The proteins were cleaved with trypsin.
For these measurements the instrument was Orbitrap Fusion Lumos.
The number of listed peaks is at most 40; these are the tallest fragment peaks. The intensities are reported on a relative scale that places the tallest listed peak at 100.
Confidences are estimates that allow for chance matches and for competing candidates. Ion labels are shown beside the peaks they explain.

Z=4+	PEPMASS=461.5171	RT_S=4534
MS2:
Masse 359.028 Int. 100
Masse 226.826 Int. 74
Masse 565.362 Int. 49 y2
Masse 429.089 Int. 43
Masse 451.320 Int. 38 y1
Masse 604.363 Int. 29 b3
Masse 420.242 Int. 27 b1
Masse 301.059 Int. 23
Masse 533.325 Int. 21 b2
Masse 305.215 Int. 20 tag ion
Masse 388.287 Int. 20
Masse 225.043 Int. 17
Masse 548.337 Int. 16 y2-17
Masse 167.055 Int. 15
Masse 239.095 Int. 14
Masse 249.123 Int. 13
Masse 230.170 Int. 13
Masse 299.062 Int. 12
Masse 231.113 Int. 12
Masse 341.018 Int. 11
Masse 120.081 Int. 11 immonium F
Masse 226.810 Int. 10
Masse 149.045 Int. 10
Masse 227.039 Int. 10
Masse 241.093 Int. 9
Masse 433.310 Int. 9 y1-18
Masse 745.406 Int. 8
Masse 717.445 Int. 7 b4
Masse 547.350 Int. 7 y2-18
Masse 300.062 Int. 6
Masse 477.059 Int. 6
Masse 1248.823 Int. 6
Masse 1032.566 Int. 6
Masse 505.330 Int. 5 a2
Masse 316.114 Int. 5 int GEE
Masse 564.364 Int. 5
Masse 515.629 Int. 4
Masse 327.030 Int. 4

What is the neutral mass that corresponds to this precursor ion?
The expression (m/z − 1.00728) × 4 evaluates to 1842.039 Da.

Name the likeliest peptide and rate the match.
(+304.21)-DIALGEEFVNK(+304.21) (confidence 99%)